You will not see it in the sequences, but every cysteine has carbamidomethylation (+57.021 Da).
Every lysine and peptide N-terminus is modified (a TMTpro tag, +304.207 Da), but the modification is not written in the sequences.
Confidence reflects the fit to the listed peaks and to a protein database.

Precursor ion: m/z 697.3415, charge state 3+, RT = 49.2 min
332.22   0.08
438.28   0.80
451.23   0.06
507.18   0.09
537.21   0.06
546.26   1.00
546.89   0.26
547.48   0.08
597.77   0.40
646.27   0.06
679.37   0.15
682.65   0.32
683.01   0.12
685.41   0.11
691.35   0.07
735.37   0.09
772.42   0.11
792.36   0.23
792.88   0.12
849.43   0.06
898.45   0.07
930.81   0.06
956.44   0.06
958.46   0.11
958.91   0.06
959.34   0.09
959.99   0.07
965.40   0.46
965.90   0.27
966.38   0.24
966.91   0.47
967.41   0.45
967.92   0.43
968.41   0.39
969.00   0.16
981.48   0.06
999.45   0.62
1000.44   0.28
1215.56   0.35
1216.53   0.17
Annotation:
ion	m/z
y7	735.37
y8 +Y	898.45
y9 +T	999.45
y11 +TD	1215.56
y14 2+ +RPD	792.36
b2 +SD	507.18
b3 2+ +R	332.22
b5 2+ +PD	438.28
b7 2+ +TD	546.26
b11 2+	772.42
b13 2+ +PG	849.43
b15 2+ +FA	958.91
y9-H2O	981.48
b3-NH3	646.27
prec-H2O 3+	691.35
y9 13C	1000.44
y11 13C	1216.53
Top candidate: SDRPDTDTYSTPGFAR 0.99
Modified residues: only the fixed ones; Chemical formula: C83[13C]7H137N23[15N]2O32; Calculated mass: 2089.0037 Da; Precursor error: -0.5 ppm; Intensity explained: 46%; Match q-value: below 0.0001; Taxon: Streptomyces formicae; Precursor neutral mass: 2089.003 Da; Residues whose order the peaks leave open: S1-D2, P4-D5, T6-D7, S10-T11, P12-G13, F14-A15

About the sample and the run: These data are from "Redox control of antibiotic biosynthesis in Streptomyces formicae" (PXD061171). Taxonomy: Streptomyces formicae. Sample conditions: material: whole-cell biomass; medium: SFM agar; time: 5 days growth. Peptides were generated by digestion with trypsin. Run on Orbitrap Eclipse, fragmented with CID. Low-resolution MS/MS; allow 0.5 m/z on fragment masses.